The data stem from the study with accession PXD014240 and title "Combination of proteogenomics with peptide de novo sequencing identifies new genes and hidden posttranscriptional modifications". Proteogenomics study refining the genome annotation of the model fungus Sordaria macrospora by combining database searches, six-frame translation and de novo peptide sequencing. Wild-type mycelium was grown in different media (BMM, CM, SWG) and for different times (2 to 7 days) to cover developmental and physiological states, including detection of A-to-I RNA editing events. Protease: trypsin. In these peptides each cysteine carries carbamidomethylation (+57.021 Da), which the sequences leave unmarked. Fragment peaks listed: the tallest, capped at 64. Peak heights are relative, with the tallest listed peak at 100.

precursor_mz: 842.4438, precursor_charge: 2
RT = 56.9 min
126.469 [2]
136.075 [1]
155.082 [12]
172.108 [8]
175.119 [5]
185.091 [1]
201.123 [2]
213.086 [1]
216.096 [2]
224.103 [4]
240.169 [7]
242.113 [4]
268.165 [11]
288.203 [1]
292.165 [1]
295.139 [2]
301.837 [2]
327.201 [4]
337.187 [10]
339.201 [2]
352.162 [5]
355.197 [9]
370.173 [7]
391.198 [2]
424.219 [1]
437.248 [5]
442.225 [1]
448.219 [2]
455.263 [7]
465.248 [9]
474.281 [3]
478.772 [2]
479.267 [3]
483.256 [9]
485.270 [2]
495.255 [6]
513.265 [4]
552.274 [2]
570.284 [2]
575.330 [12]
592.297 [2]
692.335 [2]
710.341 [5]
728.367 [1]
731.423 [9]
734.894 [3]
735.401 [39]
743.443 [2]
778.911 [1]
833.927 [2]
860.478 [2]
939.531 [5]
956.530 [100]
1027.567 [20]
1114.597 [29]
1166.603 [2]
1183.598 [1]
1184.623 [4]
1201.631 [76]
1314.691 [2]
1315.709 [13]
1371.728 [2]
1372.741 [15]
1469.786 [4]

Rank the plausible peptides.
1. AGSPGISSAPQGVTWLR: 99%

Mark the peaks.
m/z 155.082: int(PG)
m/z 175.119: y1
m/z 185.091: int(SP)
m/z 201.123: int(IS)
m/z 216.096: b3
m/z 224.103: int(GSP-H2O)
m/z 242.113: int(GSP)
m/z 268.165: int(PGI)
m/z 288.203: y2
m/z 295.139: b4-H2O
m/z 352.162: b5-H2O
m/z 355.197: int(SPGI)
m/z 370.173: b5
m/z 455.263: a6
m/z 465.248: b6-H2O
m/z 474.281: y3
m/z 478.772: y8^2
m/z 483.256: b6
m/z 513.265: int(PGISSA)
m/z 552.274: b7-H2O
m/z 570.284: b7
m/z 575.330: y4
m/z 710.341: b9-H2O
m/z 728.367: b9
m/z 731.423: y6
m/z 734.894: y14^2
m/z 833.927: p-NH3^2
m/z 956.530: y8
m/z 1027.567: y9
m/z 1114.597: y10
m/z 1184.623: y11-NH3
m/z 1201.631: y11
m/z 1314.691: y12
m/z 1371.728: y13

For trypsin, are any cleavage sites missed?
None present.

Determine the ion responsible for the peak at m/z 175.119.
Ion: y1. m/z: 175.119. Corresponds to the last residue (R), charge 1+.

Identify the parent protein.
Asl1-like glycosyl hydrolase catalytic domain-containing protein (SMACR_07148, A0A8S8ZF83), residues 119 to 135.